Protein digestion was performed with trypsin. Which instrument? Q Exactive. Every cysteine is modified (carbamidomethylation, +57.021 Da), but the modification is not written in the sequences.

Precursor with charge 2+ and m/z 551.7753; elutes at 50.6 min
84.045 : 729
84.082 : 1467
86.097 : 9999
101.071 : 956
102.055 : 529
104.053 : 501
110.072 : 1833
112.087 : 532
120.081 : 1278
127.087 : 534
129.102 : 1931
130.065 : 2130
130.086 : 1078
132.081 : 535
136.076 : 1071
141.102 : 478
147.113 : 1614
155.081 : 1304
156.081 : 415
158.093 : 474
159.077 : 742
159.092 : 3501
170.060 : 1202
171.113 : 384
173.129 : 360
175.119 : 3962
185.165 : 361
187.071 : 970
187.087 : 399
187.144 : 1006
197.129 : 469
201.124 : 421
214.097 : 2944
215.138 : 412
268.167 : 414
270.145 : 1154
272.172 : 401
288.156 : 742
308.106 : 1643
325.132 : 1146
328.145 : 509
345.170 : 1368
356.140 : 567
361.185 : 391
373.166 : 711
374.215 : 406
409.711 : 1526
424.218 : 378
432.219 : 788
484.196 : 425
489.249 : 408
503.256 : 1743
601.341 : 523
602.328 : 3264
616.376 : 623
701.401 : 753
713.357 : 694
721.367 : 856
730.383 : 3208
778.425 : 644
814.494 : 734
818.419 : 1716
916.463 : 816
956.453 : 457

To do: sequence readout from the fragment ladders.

The precursor sits at m/z 551.7753 with charge 2+, so the neutral mass is 1101.536 Da.

y series, reading in from the C-terminus, initial value water plus a proton (19.018):
y1 175.119: +156.101 = R
y? 361.185: +186.066 = a gap that could be W, or A + D, or E + G
y? 432.219: +71.034 = A
y? 503.256: +71.037 = A
y? 602.328: +99.072 = V
y? 730.383: +128.055 = Q
y? 916.463: +186.080 = W
Interval from the last y ion to the full peptide (MH+): 186.08 = W

What the steps support is WWQVAA[186.066]R; they leave the rest open.

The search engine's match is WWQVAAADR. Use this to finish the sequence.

The gap of 186.066 is AD, calculated 186.064.
Calculated mass 1101.536 Da; observed 1101.536 Da.

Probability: 0.99
Explained peaks: 175.119 = y(1), 361.185 = y(3), 432.219 = y(4), 503.256 = y(5), 602.328 = y(6), 730.383 = y(7), 916.463 = y(8), 373.166 = b(2), 158.093 = y(1)-NH3, 713.357 = y(7)-NH3, 484.196 = b(3)-NH3, 345.170 = a(2), 84.045 = immonium Q-NH3, 101.071 = immonium Q, 112.087 = immonium R-NH3, 159.092 = immonium W